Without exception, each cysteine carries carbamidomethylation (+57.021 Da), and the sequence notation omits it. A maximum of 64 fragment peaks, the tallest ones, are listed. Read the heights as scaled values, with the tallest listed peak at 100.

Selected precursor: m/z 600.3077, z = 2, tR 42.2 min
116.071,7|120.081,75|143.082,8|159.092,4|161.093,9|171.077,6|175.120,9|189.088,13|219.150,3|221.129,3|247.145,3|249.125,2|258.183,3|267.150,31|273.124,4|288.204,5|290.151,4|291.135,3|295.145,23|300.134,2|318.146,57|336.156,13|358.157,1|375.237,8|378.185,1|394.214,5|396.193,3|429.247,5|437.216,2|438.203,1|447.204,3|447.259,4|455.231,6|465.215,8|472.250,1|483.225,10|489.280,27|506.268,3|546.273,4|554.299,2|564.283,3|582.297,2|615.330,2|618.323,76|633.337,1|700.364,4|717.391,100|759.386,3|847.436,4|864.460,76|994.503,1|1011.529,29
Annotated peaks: 120.081 = imm F | 161.093 = a2 | 171.077 = b2-H2O | 175.120 = y1 | 189.088 = b2 | 219.150 = int(FV-CO) | 221.129 = int(TF-CO) | 247.145 = int(FV) | 249.125 = int(TF) | 267.150 = int(FF-CO) | 288.204 = y2 | 295.145 = int(FF) | 318.146 = b3-H2O | 336.156 = b3 | 375.237 = y3 | 378.185 = int(TFF-H2O) | 394.214 = int(FFV) | 396.193 = int(TFF) | 455.231 = a4 | 465.215 = b4-H2O | 472.250 = y4-NH3 | 483.225 = b4 | 489.280 = y4 | 506.268 = y8(2+) | 554.299 = a5 | 564.283 = b5-H2O | 582.297 = b5 | 618.323 = y5 | 700.364 = y6-NH3 | 717.391 = y6 | 847.436 = y7-NH3 | 864.460 = y7 | 994.503 = y8-NH3 | 1011.529 = y8
Putative peptide: STFFVENSLR
Reliability: 99%
PTMs: none
Chemical formula: C54H82N14O17
Matched intensity: 91%
Bonds covered: 8 of 9
Protein: Conserved oligomeric Golgi complex subunit 6 (COG6, Q9Y2V7)
Protein positions: 61-70
Measured neutral mass: 1198.601 Da
Residues the ladder does not order: S1-T2

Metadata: Organism: Homo sapiens. The fragmentation method was HCD.